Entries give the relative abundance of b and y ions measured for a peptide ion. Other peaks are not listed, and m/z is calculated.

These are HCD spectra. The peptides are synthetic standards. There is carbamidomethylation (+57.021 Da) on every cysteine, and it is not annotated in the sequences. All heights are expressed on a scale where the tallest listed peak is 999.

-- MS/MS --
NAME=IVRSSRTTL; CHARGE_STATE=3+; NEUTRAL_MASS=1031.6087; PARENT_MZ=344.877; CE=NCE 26
# m/z	RA	ion
132.102	28	y1+
350.217	13	b6++
400.741	16	b7++
410.735	120	y7++
451.264	124	b8++
460.270	999	y8++
577.330	7	y5+
664.362	24	y6+

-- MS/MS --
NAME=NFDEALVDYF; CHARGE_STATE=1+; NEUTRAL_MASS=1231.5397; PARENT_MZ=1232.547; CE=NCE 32
# m/z	RA	ion
262.119	826	b2+
329.150	101	y2+
377.146	541	b3+
506.188	587	b4+
543.245	102	y4+
577.225	999	b5+
690.309	384	b6+
789.378	59	b7+

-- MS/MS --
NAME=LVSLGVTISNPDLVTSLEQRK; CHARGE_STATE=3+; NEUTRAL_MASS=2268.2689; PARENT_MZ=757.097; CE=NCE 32
# m/z	RA	ion
147.113	60	y1+
213.160	816	b2+
216.140	14	y3++
300.192	540	b3+
303.214	62	y2+
380.719	18	y6++
431.272	197	y3+
470.297	153	b5+
480.777	35	y8++
537.319	45	y9++
560.315	142	y4+
569.366	43	b6+
643.359	616	y11++
673.399	100	y5+
700.381	281	y12++
743.897	637	y13++
760.431	230	y6+
800.439	342	y14++
850.963	638	y15++
861.479	727	y7+
900.497	147	y16++
929.007	517	y17++
960.547	360	y8+
985.549	76	y18++
1029.066	246	y19++
1073.631	223	y9+
1078.600	25	y20++
1188.658	105	y10+
1196.652	18	b12+
1285.711	999	y11+
1399.754	213	y12+
1486.786	440	y13+
1599.870	62	y14+
1700.918	54	y15+

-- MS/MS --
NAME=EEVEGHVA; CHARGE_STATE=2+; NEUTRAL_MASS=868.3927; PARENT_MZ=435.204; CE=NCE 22
# m/z	RA	ion
189.123	23	y2+
256.627	13	y5++
259.092	223	b2+
306.161	560	y6++
326.182	42	y3+
341.146	56	b6++
358.161	28	b3+
370.682	9	y7++
383.204	811	y4+
390.680	17	b7++
487.203	8	b4+
512.246	999	y5+
611.315	530	y6+
681.284	20	b6+
740.357	25	y7+

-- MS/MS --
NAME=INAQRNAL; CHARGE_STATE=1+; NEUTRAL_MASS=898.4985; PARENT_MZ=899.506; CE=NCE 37
# m/z	RA	ion
228.134	358	b2+
299.171	327	b3+
473.283	153	y4+
583.331	286	b5+
786.422	999	y7+

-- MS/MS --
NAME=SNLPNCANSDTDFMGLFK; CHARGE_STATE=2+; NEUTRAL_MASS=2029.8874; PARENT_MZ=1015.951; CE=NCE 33
# m/z	RA	ion
147.113	139	y1+
202.082	999	b2+
294.181	342	y2+
315.166	115	b3+
407.265	60	y3+
464.287	367	y4+
526.262	33	b5+
595.327	187	y5+
686.293	36	b6+
742.396	289	y6+
753.324	13	y13++
757.330	38	b7+
810.345	15	y14++
857.423	137	y7+
858.871	616	y15++
915.413	102	y16++
958.470	245	y8+
1073.497	185	y9+
1160.529	319	y10+
1274.572	354	y11+
1345.609	265	y12+
1505.640	138	y13+
1619.683	66	y14+
1716.736	92	y15+

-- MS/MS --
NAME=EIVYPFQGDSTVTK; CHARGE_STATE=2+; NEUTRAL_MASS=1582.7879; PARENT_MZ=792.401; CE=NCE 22
# m/z	RA	ion
147.113	17	y1+
243.134	389	b2+
248.160	47	y2+
342.202	754	b3+
347.229	10	y3+
448.277	9	y4+
491.746	6	y9++
505.266	286	b4+
535.309	27	y5+
540.272	570	y10++
602.318	15	b5+
621.804	580	y11++
650.336	10	y6+
671.338	134	y12++
707.357	95	y7+
727.880	8	y13++
749.387	10	b6+
835.416	39	y8+
877.445	17	b7+
934.467	3	b8+
982.484	40	y9+
1049.494	4	b9+
1079.537	999	y10+
1136.526	2	b10+
1237.573	2	b11+
1242.600	258	y11+
1336.642	7	b12+
1341.668	66	y12+
1437.690	5	b13+

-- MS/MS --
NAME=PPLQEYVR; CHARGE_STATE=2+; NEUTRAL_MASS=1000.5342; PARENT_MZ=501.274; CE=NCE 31
# m/z	RA	ion
175.119	243	y1+
195.113	60	b2+
274.187	30	y2+
308.197	41	b3+
404.222	35	y6++
436.255	39	b4+
437.251	137	y3+
452.748	922	y7++
565.298	55	b5+
566.293	266	y4+
694.352	584	y5+
728.361	72	b6+
807.436	480	y6+
827.430	45	b7+
904.489	999	y7+

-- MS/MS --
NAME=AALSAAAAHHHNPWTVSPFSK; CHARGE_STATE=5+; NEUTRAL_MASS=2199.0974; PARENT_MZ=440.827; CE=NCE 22
# m/z	RA	ion
143.081	259	b2+
147.113	65	y1+
234.145	185	y2+
239.637	484	y4++
256.166	75	b3+
283.153	215	y5++
343.198	56	b4+
381.213	228	y3+
414.235	40	b5+
478.266	999	y4+
479.574	63	y12+++
512.920	131	b15+++
524.777	38	y9++
565.298	534	y5+
574.953	27	b17+++
576.786	133	b12++
596.297	32	y16+++
619.976	87	y17+++
625.313	28	b13++
648.987	185	y18+++
664.366	73	y6+
718.353	84	b14++
718.857	75	y12++
765.414	97	y7+
768.876	231	b15++
818.411	36	b16++
1152.566	27	b12+

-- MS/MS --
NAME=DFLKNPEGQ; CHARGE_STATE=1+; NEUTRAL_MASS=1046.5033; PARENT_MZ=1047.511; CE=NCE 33
# m/z	RA	ion
147.076	160	y1+
204.098	120	y2+
263.103	865	b2+
333.140	52	y3+
376.187	385	b3+
430.193	898	y4+
504.282	145	b4+
544.236	256	y5+
618.325	999	b5+
672.331	207	y6+
715.377	45	b6+
785.415	51	y7+
844.420	53	b7+
901.441	182	b8+
932.484	43	y8+

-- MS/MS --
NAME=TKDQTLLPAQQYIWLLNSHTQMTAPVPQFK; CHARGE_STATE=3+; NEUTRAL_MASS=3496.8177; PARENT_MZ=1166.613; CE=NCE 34
# m/z	RA	ion
147.113	38	y1+
230.150	96	b2+
294.181	217	y2+
345.177	57	b3+
473.235	40	b4+
519.293	999	y4+
574.283	72	b5+
687.367	112	b6+
715.414	228	y6+
786.451	90	y7+
800.451	251	b7+
1018.539	43	y9+
1146.598	42	y10+
1247.645	59	y11+
1471.736	38	y13+
1585.779	76	y14+
1698.863	41	y15+
1698.892	41	y29++

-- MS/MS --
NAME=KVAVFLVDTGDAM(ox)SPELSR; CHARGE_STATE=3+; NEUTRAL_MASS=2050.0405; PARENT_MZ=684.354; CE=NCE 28
# m/z	RA	ion
175.119	80	y1+
228.171	26	b2+
262.151	130	y2+
299.208	42	b3+
301.169	264	y5++
329.718	14	b6++
344.685	98	y6++
375.235	123	y3+
379.252	32	b7++
398.276	180	b4+
418.203	57	y7++
453.721	54	y8++
487.289	38	b9++
504.278	88	y4+
511.235	15	y9++
539.745	21	y10++
545.345	211	b5+
573.314	63	b11++
590.269	71	y11++
601.330	906	y5+
608.832	48	b12++
647.783	32	y12++
658.429	415	b6+
682.350	19	b13++
688.362	999	y6+
697.317	27	y13++
725.866	20	b14++
757.497	360	b7+
827.393	15	y15++
835.398	392	y7+
872.524	234	b8+
895.456	15	b17++
906.435	187	y8+
973.572	66	b9+
1021.462	109	y9+
1030.593	31	b10+
1078.483	168	y10+
1145.620	208	b11+
1179.531	53	y11+
1216.657	149	b12+
1294.558	93	y12+
1363.693	26	b13+
1393.626	19	y13+
1450.725	34	b14+

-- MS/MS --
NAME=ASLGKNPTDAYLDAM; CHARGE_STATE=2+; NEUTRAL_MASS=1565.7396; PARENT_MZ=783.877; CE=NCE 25
# m/z	RA	ion
150.058	352	y1+
159.076	112	b2+
221.095	400	y2+
272.160	28	b3+
329.182	58	b4+
336.122	238	y3+
442.727	98	b9++
449.206	231	y4+
457.277	154	b5+
478.246	431	b10++
559.777	565	b11++
571.320	299	b6+
612.270	145	y5+
616.320	235	b12++
648.300	16	y12++
668.373	29	b7+
673.833	999	b13++
683.307	29	y6+
704.842	98	y13++
709.352	308	b14++
769.420	119	b8+
798.334	17	y7+
884.447	240	b9+
955.484	720	b10+
996.434	115	y9+
1110.477	33	y10+
1118.548	669	b11+
1231.632	309	b12+
1238.572	24	y11+
1295.594	113	y12+
1346.659	206	b13+
1408.678	12	y13+
1417.696	37	b14+

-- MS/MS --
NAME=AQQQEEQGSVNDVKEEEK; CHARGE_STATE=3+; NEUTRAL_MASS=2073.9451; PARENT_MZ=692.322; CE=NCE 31
# m/z	RA	ion
147.113	186	y1+
200.103	999	b2+
276.155	184	y2+
328.162	163	b3+
381.206	99	y6++
405.198	113	y3+
495.741	118	y8++
534.241	164	y4+
545.275	117	y9++
588.791	111	y10++
617.302	558	y11++
662.336	257	y5+
681.331	478	y12++
745.852	364	y13++
761.404	228	y6+
810.373	776	y14++
842.364	95	b7+
874.403	437	y15++
876.431	124	y7+
938.432	641	y16++
990.474	388	y8+
1233.596	203	y11+